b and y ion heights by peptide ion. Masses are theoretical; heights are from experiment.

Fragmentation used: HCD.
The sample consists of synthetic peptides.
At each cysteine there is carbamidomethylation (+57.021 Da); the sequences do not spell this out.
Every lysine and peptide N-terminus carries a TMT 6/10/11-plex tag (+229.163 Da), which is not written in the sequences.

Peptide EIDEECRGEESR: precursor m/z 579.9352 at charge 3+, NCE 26
738.827[100] [b10(2+)] 576.241[78] [y9(2+)] 262.151[58] [y2] 447.198[55] [y7(2+)] 587.324[43] [b3] 845.409[23] [b5] 511.720[19] [y8(2+)] 577.258[14] [y5]
674.306[13] [b9(2+)] 716.366[13] [b4] 782.343[9] [b11(2+)] 581.274[7] [b7(2+)] 391.194[6] [y3] 175.119[5] [y1] 690.296[4] [y11(2+)] 359.213[2] [b1]
472.297[2] [b2] 367.183[1] [y6(2+)] 609.785[1] [b8(2+)]

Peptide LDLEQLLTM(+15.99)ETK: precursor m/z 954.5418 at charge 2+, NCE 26
458.281[100] [b2] 1054.635[52] [b7] 477.323[48] [y2] 700.408[48] [b4] 376.276[43] [y1] 828.466[43] [b5] 941.551[43] [b6] 1450.802[43] [y10]
343.254[38] [b1] 967.533[38] [y6] 854.449[33] [y5] 571.365[29] [b3] 606.366[24] [y3] 1208.676[24] [y8] 1337.718[24] [y9] 753.401[19] [y4]
1431.760[19] [b10] 1565.829[19] [y11] 1080.617[14] [y7] 1155.682[14] [b8] 1532.808[10] [b11]

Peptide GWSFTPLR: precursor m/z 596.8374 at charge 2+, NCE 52
175.119[100] [y1] 560.303[86] [b3] 287.192[60] [b1] 473.271[43] [b2] 707.371[22] [b4] 385.256[21] [y3] 288.203[7] [y2] 808.419[6] [b5]
486.303[4] [y4] 633.372[3] [y5] 720.404[3] [y6]

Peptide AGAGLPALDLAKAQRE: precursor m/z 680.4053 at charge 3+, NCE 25
522.822[100] [y7(2+)] 995.572[15] [b9] 599.371[11] [b5] 720.922[7] [y11(2+)] 301.207[6] [b1] 580.335[5] [y8(2+)] 768.979[5] [b12(2+)] 804.498[5] [b13(2+)]
870.004[5] [y15(2+)] 304.162[3] [y2] 429.266[3] [b3] 148.060[2] [y1] 432.220[2] [y3] 466.280[2] [y6(2+)] 503.257[2] [y4] 636.877[2] [y9(2+)]
805.975[2] [y13(2+)] 860.515[2] [y5]

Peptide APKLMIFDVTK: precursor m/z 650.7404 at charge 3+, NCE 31
687.915[100] [b8(2+)] 825.507[62] [y10(2+)] 556.867[58] [b6(2+)] 500.325[51] [b5(2+)] 576.392[45] [y3] 838.487[41] [y5] 630.401[31] [b7(2+)] 301.207[28] [b1]
477.323[28] [y2] 691.419[27] [y4] 737.449[25] [b9(2+)] 376.276[17] [y1] 951.571[16] [y6] 434.805[15] [b4(2+)] 787.973[11] [b10(2+)] 1082.612[7] [y7]
378.263[6] [b3(2+)] 999.643[4] [b5] 1112.727[3] [b6] 1195.696[2] [y8] 1374.822[2] [b8]